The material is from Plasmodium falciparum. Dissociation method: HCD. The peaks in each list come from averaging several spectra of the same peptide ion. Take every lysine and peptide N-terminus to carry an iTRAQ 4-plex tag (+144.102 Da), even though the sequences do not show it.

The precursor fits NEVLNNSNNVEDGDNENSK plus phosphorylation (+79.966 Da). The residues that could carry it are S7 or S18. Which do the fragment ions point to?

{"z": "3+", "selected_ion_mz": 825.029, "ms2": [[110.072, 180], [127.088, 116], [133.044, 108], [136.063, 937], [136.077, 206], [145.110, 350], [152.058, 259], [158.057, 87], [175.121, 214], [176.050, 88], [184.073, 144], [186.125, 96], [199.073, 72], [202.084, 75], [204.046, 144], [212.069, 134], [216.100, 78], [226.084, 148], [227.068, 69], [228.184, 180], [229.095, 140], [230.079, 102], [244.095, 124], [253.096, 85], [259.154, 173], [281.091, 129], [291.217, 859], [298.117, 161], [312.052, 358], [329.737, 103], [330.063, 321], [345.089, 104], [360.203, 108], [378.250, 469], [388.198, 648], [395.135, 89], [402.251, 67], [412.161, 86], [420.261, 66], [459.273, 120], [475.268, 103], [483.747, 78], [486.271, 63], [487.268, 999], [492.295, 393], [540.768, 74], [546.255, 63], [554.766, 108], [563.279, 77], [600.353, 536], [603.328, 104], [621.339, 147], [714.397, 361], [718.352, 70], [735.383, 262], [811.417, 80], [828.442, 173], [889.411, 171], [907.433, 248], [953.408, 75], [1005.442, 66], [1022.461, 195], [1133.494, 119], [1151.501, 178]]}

The site turns out to be S7: NEVLNNS[Phospho]NNVEDGDNENSK. y(2) at 378.250, y(3) at 492.295 and y(5) at 735.383 can be explained by S7 but not by S18.

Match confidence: 0.99
Peaks accounted for:
* 145.110 = whole tag
* 184.073 = int(NS-H2O)
* 202.084 = int(NS)
* 216.100 = int(NE-CO)
* 226.084 = int(NE-H2O)
* 229.095 = int(NN)
* 230.079 = int(DN)
* 244.095 = int(NE)
* 259.154 = b(1)
* 291.217 = y(1)
* 360.203 = a(2)
* 378.250 = y(2)
* 388.198 = b(2)
* 459.273 = a(3)
* 475.268 = y(3)-NH3
* 487.268 = b(3)
* 492.295 = y(3)
* 600.353 = b(4)
* 603.328 = y(4)-H2O
* 621.339 = y(4)
* 714.397 = b(5)
* 718.352 = y(5)-NH3
* 735.383 = y(5)
* 811.417 = b(6)-NH3
* 828.442 = b(6)
* 907.433 = y(7)
* 1005.442 = y(8)-NH3
* 1022.461 = y(8)
* 1133.494 = y(9)-H2O
* 1151.501 = y(9)